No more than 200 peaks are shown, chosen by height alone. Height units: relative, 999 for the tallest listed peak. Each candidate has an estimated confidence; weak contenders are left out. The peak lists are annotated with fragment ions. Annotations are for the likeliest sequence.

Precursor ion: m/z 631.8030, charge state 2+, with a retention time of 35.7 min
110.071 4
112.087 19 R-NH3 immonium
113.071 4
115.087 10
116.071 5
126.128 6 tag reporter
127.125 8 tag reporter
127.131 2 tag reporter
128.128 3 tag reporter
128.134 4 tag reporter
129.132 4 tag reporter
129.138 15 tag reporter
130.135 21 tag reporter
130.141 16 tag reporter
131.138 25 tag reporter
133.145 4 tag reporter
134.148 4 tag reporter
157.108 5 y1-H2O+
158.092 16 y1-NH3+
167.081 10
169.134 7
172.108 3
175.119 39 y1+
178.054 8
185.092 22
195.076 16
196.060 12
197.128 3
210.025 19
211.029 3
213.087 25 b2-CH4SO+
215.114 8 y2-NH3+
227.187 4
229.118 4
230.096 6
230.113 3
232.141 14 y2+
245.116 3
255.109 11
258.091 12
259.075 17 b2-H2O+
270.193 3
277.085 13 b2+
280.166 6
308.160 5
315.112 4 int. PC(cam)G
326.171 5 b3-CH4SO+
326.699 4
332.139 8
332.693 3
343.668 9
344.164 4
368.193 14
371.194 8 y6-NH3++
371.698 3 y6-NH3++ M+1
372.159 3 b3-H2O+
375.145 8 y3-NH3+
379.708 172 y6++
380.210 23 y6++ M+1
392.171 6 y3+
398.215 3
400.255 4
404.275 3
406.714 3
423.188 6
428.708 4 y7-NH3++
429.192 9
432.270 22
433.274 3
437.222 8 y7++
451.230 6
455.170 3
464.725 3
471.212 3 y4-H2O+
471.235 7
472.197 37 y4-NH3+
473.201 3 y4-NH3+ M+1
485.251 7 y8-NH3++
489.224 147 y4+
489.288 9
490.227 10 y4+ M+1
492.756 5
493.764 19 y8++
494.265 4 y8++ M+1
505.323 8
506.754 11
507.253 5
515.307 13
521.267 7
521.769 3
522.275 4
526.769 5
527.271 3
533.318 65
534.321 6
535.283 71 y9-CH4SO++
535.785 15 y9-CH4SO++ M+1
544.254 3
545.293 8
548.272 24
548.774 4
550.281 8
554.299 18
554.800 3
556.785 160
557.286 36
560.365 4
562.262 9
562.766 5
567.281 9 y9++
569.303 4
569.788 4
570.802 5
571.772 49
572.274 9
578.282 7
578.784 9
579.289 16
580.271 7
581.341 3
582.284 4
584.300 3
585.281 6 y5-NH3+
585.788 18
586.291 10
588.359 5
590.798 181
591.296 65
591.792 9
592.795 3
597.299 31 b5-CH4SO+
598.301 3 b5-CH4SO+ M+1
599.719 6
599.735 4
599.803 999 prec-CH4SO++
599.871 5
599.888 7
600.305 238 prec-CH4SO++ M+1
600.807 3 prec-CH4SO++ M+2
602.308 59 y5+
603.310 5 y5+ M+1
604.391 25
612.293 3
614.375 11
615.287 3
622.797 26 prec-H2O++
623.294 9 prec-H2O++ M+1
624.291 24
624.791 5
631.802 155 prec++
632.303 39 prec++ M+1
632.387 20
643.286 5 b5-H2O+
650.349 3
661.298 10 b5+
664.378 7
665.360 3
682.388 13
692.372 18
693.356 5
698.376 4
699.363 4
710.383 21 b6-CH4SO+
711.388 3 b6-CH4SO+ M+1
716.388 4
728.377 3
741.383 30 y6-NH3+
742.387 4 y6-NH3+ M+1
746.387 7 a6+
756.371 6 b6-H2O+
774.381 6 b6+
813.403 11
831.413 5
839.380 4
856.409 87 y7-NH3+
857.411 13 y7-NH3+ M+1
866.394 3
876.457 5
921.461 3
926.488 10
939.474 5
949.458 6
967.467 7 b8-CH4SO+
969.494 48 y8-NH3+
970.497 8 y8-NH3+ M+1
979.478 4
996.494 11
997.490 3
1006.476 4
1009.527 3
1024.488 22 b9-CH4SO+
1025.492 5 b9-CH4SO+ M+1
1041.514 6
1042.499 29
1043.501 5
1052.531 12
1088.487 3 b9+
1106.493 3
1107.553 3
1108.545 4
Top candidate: EM(ox)IDRIPC(cam)GR
How sure: almost certain
Chemical formula: C50H87N17O17S2
Theoretical neutral mass: 1261.5907 Da
Precursor error: +0.6 ppm
Share of listed intensity explained: 65%
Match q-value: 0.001
Protein match: 2,4-dienoyl-CoA reductase [(3E)-enoyl-CoA-producing], mitochondrial (Decr1, Q9CQ62)
Location: 261-270
Organism: Mus musculus
Stretches of unproven order: none

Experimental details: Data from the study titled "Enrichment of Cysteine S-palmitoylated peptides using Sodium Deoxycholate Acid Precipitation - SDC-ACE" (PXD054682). Species in the dataset: Acyrthosiphon pisum and Mus musculus. Experimental condition: material: tissue membrane protein fraction (pooled TMT mix of six tissues); tmt channels: kidney, heart, brain, liver, brown adipose tissue, white adipose tissue (2 replicates each), tissue mixture; extract: SDC-ACE enriched de-palmitoylated peptides; method: TMTpro labelling, high pH RP fractionation, Orbitrap Exploris 480, HCD; fraction: high pH fraction 05. The proteins underwent trypsin digestion. Fragmentation technique: HCD.